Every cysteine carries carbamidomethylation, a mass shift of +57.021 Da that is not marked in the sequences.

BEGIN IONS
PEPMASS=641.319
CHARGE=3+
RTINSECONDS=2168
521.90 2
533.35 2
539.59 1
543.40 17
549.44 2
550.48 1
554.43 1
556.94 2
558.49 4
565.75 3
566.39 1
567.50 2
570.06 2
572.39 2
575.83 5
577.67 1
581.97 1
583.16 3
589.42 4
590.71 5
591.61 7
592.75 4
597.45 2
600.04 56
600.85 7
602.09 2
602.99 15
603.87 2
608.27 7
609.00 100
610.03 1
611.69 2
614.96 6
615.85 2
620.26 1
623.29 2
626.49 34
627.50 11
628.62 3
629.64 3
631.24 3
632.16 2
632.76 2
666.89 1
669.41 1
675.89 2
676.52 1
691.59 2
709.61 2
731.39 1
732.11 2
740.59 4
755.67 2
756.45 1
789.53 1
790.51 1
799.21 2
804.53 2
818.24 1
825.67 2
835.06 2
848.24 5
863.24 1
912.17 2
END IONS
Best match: VGASKEEREET(+79.97)PIQLR
Confidence: 99%
PTMs: phosphorylation on T11
Explained intensity: 54%
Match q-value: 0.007
Neutral mass: 1920.935 Da
Stretches of unproven order: V1-E6, E7-T11, P12-R16
Annotated peaks: 609.00 parent-H3PO4 3+ | 600.04 b11-H3PO4 2+ | 626.49 y5 | 627.50 y5 13C | 572.39 b6

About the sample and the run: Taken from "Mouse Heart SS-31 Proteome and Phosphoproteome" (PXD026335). The sample was prepared from Mus musculus. Experimental condition: material: heart; extract: phosphopeptide enrichment (Fe-IMAC); method: LTQ Orbitrap Velos, CID ion trap MS/MS. The peptides come from proteins digested with trypsin. The spectra were recorded with CID fragmentation. MS2 resolution: low (0.5 m/z tolerance).